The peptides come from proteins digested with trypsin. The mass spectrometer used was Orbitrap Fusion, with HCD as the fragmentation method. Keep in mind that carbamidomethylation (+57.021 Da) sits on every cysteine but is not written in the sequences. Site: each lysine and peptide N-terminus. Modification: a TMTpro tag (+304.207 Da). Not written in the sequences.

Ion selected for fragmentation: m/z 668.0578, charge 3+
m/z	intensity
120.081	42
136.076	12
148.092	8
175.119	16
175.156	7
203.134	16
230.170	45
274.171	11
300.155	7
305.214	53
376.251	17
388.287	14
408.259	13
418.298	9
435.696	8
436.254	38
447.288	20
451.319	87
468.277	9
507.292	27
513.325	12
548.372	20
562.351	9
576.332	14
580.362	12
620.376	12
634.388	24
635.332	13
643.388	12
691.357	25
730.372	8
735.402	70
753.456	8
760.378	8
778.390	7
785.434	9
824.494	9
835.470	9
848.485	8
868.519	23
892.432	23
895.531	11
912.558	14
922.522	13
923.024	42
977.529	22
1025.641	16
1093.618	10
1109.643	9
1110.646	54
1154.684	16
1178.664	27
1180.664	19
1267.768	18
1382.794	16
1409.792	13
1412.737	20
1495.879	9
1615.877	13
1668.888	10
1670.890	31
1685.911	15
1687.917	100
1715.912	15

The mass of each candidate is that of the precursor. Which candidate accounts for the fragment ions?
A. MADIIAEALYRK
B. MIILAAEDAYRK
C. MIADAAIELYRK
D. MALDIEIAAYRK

D, sequence MALDIEIAAYRK. b and y ions matched in the spectrum: 9 for A, 2 for B, 7 for C and 15 for D.

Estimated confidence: 99%
Ion assignments: y1 = 451.319, y5 = 912.558, y6 = 1025.641, y6^2 = 513.325, y7 = 1154.684, y8 = 1267.768, y8^2 = 634.388, y9 = 1382.794, y10 = 1495.879, b1 = 436.254, b2 = 507.292, b3 = 620.376, b4 = 735.402, b5 = 848.485, b6 = 977.529, y3-NH3 = 753.456, y4-NH3 = 824.494, y5-NH3 = 895.531, a1 = 408.259, internal ALD = 300.155, imm(Y) = 136.076, cleaved tag = 305.214